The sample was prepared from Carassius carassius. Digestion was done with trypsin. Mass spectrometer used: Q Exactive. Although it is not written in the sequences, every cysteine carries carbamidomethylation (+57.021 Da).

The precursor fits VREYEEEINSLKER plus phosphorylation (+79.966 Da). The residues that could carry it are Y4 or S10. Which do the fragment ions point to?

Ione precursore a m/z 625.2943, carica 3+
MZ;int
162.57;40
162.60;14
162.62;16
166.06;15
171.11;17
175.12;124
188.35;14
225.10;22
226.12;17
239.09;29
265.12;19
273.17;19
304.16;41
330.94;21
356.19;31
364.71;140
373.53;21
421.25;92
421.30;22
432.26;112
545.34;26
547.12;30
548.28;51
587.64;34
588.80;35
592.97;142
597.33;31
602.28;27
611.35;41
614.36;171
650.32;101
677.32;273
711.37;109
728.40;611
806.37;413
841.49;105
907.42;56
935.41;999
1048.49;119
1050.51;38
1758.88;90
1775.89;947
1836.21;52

The fragment evidence, b5 at 677.32, b6 at 806.37 and b7 at 935.41, agrees with S10 but not with Y4. So it is S10: VREYEEEINS(+79.97)LKER.

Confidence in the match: very strong
Assignments: y1 175.12 | y4²⁺ 273.17 | y2 304.16 | y6-H3PO4²⁺ 364.71 | y7-H3PO4²⁺ 421.25 | y3 432.26 | y4 545.34 | b4 548.28 | y5-H3PO4 614.36 | b5 677.32 | y6-H3PO4 728.40 | b6 806.37 | y7-H3PO4 841.49 | b7 935.41 | b8 1048.49 | y8-H2O 1050.51